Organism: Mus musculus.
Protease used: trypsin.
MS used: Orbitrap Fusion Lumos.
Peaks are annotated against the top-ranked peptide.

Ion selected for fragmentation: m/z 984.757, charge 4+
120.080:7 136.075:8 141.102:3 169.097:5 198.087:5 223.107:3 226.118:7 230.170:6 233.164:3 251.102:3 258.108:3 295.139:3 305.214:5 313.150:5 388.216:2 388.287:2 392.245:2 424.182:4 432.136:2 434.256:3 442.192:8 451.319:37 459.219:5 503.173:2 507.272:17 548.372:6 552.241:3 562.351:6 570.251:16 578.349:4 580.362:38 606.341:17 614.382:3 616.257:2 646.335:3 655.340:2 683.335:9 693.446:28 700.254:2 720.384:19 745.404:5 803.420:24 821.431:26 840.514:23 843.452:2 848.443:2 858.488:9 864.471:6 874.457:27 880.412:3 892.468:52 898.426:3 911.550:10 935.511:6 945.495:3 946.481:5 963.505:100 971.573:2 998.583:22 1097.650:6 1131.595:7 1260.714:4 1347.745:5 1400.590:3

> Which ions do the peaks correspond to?
- y1, 451.319
- y2, 580.362
- y3, 693.446
- y4, 840.514
- y5, 911.550
- y6, 998.583
- y7, 1097.650
- y8, 1260.714
- y9, 1347.745
- b1, 392.245
- b2, 507.272
- b3, 606.341
- b4, 720.384
- b5, 821.431
- b6, 892.468
- b7, 963.505
- b9, 1131.595
- y2-H2O, 562.351
- b5-H2O, 803.420
- b6-H2O, 874.457
- b7-H2O, 945.495
- b7-NH3, 946.481
- a3, 578.349
- a6, 864.471
- a7, 935.511
- int. AP-CO, 141.102
- int. AP, 169.097
- int. SY-CO, 223.107
- int. PAG, 226.118
- int. SY, 251.102
- int. EQ, 258.108
- int. PAGS, 313.150
- int. PAGSE, 442.192
- int. PAGSEQ, 570.251
- Imm-F, 120.080
- Imm-Y, 136.075
- whole tag, 305.214

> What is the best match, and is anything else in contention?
{"(tmtpro)-SDVNTAAPAGSEQLSQGGSDDALLSYVSAFIEK(tmtpro)": "99%"}

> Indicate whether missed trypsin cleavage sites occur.
Missed cleavages: none.

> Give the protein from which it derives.
RAD50-interacting protein 1 (Rint1, Q8BZ36), residues 30 to 62.